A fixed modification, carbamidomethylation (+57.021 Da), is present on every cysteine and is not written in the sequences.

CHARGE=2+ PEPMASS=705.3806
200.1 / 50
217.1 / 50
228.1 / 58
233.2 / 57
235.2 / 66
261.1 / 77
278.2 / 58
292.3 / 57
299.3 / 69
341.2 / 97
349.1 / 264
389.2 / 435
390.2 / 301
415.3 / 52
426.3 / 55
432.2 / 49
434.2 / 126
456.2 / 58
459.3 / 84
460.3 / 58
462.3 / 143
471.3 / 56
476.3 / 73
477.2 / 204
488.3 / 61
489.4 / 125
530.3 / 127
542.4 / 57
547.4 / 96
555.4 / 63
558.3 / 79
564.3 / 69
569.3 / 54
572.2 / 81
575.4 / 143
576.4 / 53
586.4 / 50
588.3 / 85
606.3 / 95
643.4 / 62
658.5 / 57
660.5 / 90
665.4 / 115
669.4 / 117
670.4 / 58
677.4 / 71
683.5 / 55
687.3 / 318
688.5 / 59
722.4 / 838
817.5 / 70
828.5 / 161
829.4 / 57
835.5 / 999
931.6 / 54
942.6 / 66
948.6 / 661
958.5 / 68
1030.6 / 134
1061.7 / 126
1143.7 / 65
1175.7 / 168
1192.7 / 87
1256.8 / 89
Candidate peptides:
- YANLLLGTNFQR (confident)
Intensity explained: 54%; Bond coverage: 7 of 11; Order taken from the database: Y1-A2, N9-R12
Assignments:
y4	564.3
y5	665.4
y6	722.4
y7	835.5
y8	948.6
y9	1061.7
y10	1175.7
y10^2+	588.3
b2	235.2
b3	349.1
b4	462.3
b5	575.4
b6	688.5
y3-18	432.2
y7-18	817.5
y8-17	931.6
b2-18	217.1
b5-17	558.3
b8-18	828.5
b9-18	942.6
a4	434.2
a5	547.4
b5 isotope	576.4

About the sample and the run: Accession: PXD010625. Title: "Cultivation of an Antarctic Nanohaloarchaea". Sample details: run type: fraction series; organism: Candidatus Nanohaloarchaeum antarcticus with Halorubrum lacusprofundi (enrichment co-culture); material: cells (whole cell protein extract); extract: SDS-PAGE gel slice, in-gel trypsin digest; fraction: gel slice 175-315 kDa. The protein sample was treated with trypsin for digestion. Acquisition instrument: Orbitrap Fusion Lumos. Fragments were measured at unit resolution, so match them within 0.5 m/z.